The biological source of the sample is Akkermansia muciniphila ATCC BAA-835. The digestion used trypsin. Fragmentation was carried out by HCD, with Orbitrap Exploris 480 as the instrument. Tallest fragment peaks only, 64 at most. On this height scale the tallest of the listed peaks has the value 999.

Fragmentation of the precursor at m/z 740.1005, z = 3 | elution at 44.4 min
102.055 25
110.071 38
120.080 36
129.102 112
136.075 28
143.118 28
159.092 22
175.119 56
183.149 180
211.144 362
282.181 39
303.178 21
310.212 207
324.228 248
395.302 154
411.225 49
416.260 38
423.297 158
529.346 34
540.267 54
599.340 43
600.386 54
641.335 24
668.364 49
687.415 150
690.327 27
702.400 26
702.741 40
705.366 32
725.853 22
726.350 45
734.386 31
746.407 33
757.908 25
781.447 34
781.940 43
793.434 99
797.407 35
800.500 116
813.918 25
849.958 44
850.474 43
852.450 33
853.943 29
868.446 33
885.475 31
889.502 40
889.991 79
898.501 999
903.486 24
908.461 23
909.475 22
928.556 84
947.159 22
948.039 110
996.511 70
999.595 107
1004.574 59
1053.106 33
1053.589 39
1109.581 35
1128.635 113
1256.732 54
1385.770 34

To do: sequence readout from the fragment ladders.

The precursor m/z of 740.1005 at charge 3+ translates to a neutral mass of 2217.280 Da.

The y ladder begins at 19.018 (water plus a proton) and is read from the C-terminus:
y1 175.119: +156.101 = R
y2 303.178: +128.059 = Q
y3 416.260: +113.082 = L/I
y4 529.346: +113.086 = L/I
y5 600.386: +71.040 = A
y6 687.415: +87.029 = S
y7 800.500: +113.085 = L/I
y8 928.556: +128.056 = Q
y9 999.595: +71.039 = A
y10 1128.635: +129.040 = E
y11 1256.732: +128.097 = K
y12 1385.770: +129.038 = E
Remaining mass between the last y ion and MH+: 832.52 = an unread stretch

b-ion series, N-terminus onward, starting at 1.007 (a proton):
b2 211.144: +210.137 = a mass that would fit L/I + P
b3 324.228: +113.084 = L/I
b4 423.297: +99.069 = V

Across the two ladders, b 423.297 to the complement of y 1385.770: 410.23 = an unread stretch

The steps fix (210.137 Da)LV(410.23 Da)EKEAQLSALLQR, where a mass stands for residues that they leave open. Any L could be I.

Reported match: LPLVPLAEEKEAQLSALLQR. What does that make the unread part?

210.137 = LP (calculated 210.137)
410.23 = PLAE (calculated 410.217)
Peptide mass: 2217.273 Da (calculated).

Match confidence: firm, 99%
Fragment annotation:
102.055	immonium E
175.119	y1
183.149	a2
211.144	b2
282.181	internal PLA
303.178	y2
310.212	internal PLV
324.228	b3
395.302	a4
411.225	internal PLAE
416.260	y3
423.297	b4
529.346	y4
540.267	internal PLAEE
600.386	y5
668.364	internal PLAEEK
687.415	y6
702.400	y19³⁺
702.741	y19³⁺ M+1
757.908	y13²⁺
793.434	y14²⁺
800.500	y7
889.502	y16-H2O²⁺
889.991	y16-NH3²⁺
898.501	y16²⁺
928.556	y8
948.039	y17²⁺
999.595	y9
1004.574	y18²⁺
1053.106	y19²⁺
1128.635	y10
1256.732	y11
1385.770	y12